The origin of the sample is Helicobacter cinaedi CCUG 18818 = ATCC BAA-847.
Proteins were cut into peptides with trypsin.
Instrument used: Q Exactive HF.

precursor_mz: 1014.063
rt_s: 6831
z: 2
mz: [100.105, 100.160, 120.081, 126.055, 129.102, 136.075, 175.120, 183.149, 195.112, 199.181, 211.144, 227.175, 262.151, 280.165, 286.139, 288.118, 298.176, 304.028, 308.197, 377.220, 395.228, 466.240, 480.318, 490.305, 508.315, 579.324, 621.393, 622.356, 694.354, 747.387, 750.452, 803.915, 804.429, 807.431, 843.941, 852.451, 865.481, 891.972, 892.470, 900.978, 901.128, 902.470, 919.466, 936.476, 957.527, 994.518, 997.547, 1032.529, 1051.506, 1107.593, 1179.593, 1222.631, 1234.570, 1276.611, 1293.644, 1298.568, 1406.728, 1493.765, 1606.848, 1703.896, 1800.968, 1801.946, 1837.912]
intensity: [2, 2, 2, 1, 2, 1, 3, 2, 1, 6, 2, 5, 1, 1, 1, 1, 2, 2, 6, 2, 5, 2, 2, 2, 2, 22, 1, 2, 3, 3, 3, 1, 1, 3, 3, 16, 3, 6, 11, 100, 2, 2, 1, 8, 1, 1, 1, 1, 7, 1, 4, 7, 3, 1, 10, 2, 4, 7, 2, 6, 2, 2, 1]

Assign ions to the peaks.
175.120 = y1 +R | 262.151 = y2 +S | 466.240 = y4 +GF | 579.324 = y5 +L | 694.354 = y6 +D | 807.431 = y7 +I | 936.476 = y8 +E | 1051.506 = y9 +D | 1179.593 = y10 +K | 1293.644 = y11 +N | 1406.728 = y12 +I | 1493.765 = y13 +S | 747.387 = y13²⁺ | 1606.848 = y14 +L | 803.915 = y14²⁺ | 1703.896 = y15 +P | 852.451 = y15²⁺ | 1800.968 = y16 +P | 900.978 = y16²⁺ | 957.527 = y17²⁺ +L | 227.175 = b2 +LL | 621.393 = b6 | 919.466 = y8-NH3 | 1276.611 = y11-NH3 | 843.941 = y15-NH3²⁺ | 891.972 = y16-H2O²⁺ | 892.470 = y16-NH3²⁺ | 199.181 = a2 | 183.149 = internal LP-CO | 195.112 = internal PP | 211.144 = internal LP | 280.165 = internal PLS-H2O | 286.139 = internal DLG | 298.176 = internal PLS | 308.197 = internal LPP | 395.228 = internal PPLS | 508.315 = internal PPLSI | 622.356 = internal PPLSIN | 120.081 = F immonium

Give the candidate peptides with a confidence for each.
LLPPLSINKDEIDLGFSR
Match confidence: 99%
Competing matches: none